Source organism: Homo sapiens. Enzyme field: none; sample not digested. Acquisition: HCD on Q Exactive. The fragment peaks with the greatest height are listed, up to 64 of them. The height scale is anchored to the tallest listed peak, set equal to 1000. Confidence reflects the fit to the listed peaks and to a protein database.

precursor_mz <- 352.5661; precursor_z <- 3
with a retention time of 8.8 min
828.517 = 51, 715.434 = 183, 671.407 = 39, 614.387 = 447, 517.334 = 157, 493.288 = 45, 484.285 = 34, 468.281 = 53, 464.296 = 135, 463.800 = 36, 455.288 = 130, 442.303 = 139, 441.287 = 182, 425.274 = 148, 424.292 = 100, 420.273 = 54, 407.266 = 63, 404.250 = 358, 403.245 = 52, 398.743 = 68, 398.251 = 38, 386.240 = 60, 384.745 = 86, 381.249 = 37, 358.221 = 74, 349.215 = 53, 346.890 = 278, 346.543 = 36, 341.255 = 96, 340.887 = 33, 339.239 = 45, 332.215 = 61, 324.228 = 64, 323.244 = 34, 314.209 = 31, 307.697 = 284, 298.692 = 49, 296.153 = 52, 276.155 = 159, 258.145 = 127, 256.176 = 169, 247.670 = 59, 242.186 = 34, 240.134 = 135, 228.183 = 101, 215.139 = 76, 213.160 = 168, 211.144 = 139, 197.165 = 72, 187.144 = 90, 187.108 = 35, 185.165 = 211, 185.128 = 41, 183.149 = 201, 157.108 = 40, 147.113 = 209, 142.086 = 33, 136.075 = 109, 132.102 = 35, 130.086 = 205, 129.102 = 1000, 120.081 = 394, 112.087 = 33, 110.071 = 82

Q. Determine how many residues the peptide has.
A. Number of residues: 9.

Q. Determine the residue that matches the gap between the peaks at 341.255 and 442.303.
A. The distance between the peaks is 101.048, which fits the residue mass of threonine (T), 101.048.

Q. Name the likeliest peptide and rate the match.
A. KVLTPIKEK (0.99)

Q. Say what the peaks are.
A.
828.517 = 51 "y_7", 715.434 = 183 "y_6", 671.407 = 39 "?", 614.387 = 447 "y_5", 517.334 = 157 "y_4", 493.288 = 45 "?", 484.285 = 34 "?", 468.281 = 53 "PIKE internal", 464.296 = 135 "y_8^2", 463.800 = 36 "?", 455.288 = 130 "b_8^2", 442.303 = 139 "b_4", 441.287 = 182 "?", 425.274 = 148 "b_4-NH3", 424.292 = 100 "b_4-H2O", 420.273 = 54 "?", 407.266 = 63 "?", 404.250 = 358 "y_3", 403.245 = 52 "?", 398.743 = 68 "?", 398.251 = 38 "?", 386.240 = 60 "y_3-H2O", 384.745 = 86 "?", 381.249 = 37 "?", 358.221 = 74 "y_6^2", 349.215 = 53 "y_6-H2O^2", 346.890 = 278 "prec-NH3^3", 346.543 = 36 "?", 341.255 = 96 "b_3", 340.887 = 33 "?", 339.239 = 45 "PIK internal", 332.215 = 61 "?", 324.228 = 64 "b_3-NH3", 323.244 = 34 "b_3-H2O", 314.209 = 31 "VLT internal", 307.697 = 284 "y_5^2", 298.692 = 49 "y_5-H2O^2", 296.153 = 52 "?", 276.155 = 159 "y_2", 258.145 = 127 "y_2-H2O", 256.176 = 169 "?", 247.670 = 59 "?", 242.186 = 34 "IK internal", 240.134 = 135 "?", 228.183 = 101 "?", 215.139 = 76 "LT internal", 213.160 = 168 "VL internal", 211.144 = 139 "b_2-NH3", 197.165 = 72 "?", 187.144 = 90 "LT-CO internal", 187.108 = 35 "?", 185.165 = 211 "VL-CO internal", 185.128 = 41 "?", 183.149 = 201 "?", 157.108 = 40 "?", 147.113 = 209 "y_1", 142.086 = 33 "?", 136.075 = 109 "?", 132.102 = 35 "?", 130.086 = 205 "y_1-NH3", 129.102 = 1000 "y_1-H2O", 120.081 = 394 "?", 112.087 = 33 "?", 110.071 = 82 "?"

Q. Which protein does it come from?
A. Centrosomal protein of 120 kDa (CEP120, Q8N960), residues 365 to 373.

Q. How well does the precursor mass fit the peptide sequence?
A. The mass error is +1.4 ppm, as the calculated m/z is 352.5656.

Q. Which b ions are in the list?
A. b3, b4 and b8.

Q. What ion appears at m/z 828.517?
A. m/z 828.517 = y_7; the last 7 residues (LTPIKEK), charge 1+.